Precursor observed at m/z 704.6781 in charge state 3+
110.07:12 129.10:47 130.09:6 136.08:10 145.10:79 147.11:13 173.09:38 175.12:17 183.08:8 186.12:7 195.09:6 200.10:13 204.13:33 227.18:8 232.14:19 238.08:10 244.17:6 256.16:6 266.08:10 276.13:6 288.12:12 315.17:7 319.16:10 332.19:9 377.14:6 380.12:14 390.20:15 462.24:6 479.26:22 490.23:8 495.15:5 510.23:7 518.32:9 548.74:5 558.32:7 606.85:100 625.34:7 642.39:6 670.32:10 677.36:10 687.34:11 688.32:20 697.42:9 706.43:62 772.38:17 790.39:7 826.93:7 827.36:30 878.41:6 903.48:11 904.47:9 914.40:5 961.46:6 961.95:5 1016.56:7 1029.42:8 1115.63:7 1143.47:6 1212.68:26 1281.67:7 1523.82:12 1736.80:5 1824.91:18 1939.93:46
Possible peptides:
1. TADGDEGGKHQLIT(+27.99)ATVADGK 45%
2. TADGDEGGKHQLITAT(+27.99)VADGK 40%
The site of the modification is ambiguous.
From protein: 23 kDa subunit of oxygen evolving system of photosystem II (LOC100827919, I1H3Y8); Protein positions: 202-222
Assignments under the best match: a2 at 145.10 | y1-H2O at 129.10 | y19 at 1939.93 | b2 at 173.09 | y2 at 204.13 | y18 at 1824.91 | y8-H2O at 772.38 | y4 at 390.20 | y1 at 147.11 | y15 at 1523.82 | b3 at 288.12 | Imm-H at 110.07 | y9 at 903.48 | y3 at 319.16 | y8 at 790.39 | y16²⁺ at 826.93 | y2-H2O at 186.12 | y12 at 1281.67 | y10 at 1016.56 | y19-H2O²⁺ at 961.46 | y1-NH3 at 130.09 | b11²⁺ at 548.74

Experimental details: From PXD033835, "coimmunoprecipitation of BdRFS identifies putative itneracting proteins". The biological material was derived from Brachypodium distachyon. The sample: material: leaf; health: healthy; extract: co-immunoprecipitation eluate, in-gel trypsin digest. Proteins were proteolysed with trypsin. Which instrument? Q Exactive HF. Where isotope peaks gave a fragment's charge, it was converted to its singly charged m/z.